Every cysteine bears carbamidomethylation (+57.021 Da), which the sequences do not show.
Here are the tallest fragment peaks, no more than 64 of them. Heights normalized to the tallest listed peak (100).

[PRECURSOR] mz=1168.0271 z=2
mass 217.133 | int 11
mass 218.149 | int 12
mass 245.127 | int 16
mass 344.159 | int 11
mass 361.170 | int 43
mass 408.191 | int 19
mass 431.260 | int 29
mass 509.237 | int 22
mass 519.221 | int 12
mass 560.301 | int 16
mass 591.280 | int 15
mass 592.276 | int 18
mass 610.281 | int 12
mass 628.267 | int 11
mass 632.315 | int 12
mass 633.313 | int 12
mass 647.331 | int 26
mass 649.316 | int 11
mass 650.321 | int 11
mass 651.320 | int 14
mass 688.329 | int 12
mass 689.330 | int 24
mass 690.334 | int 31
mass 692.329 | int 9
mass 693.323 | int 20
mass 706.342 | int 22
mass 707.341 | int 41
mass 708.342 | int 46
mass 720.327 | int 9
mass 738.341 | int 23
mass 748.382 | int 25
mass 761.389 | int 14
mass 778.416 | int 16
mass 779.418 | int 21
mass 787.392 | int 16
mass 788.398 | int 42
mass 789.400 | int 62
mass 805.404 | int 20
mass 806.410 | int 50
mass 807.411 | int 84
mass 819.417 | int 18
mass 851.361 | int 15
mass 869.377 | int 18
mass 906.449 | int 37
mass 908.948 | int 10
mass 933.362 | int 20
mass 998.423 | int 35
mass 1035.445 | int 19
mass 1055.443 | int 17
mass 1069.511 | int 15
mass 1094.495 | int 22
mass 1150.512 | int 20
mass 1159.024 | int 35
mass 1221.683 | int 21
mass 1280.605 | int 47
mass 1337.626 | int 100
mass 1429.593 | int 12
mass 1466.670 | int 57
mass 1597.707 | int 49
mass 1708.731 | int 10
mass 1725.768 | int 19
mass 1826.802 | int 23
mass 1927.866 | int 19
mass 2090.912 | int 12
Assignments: 218.15 = y2 | 431.26 = y4 | 560.30 = y5 | 647.33 = y6 | 748.38 = y7 | 819.42 = y8 | 906.45 = y9 | 1069.51 = y10 | 592.28 = y11^2 | 1280.61 = y12 | 1337.63 = y13 | 1466.67 = y14 | 1597.71 = y15 | 1725.77 = y16 | 1826.80 = y17 | 1927.87 = y18 | 2090.91 = y19 | 1094.50 = y20^2 | 245.13 = b2 | 408.19 = b3 | 509.24 = b4 | 610.28 = b5 | 738.34 = b6 | 869.38 = b7 | 998.42 = b8 | 1055.44 = b9 | 1429.59 = b12 | 1708.73 = y16-17 | 720.33 = b6-18 | 217.13 = a2 | 1159.02 = parent-18^2
ID: FPYTTQMEGPNYSATSEGK(fo)AK (confidence 90%)
Modifications: formylation on K19; Precursor mass error: -3.3 ppm; Share of listed intensity explained: 50%; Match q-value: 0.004

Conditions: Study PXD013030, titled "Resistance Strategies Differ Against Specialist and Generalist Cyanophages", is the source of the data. Experimental condition: organism: Synechococcus; treatment: cyanophage infection. For digestion, trypsin was used. How were the spectra acquired? On Q Exactive, using HCD.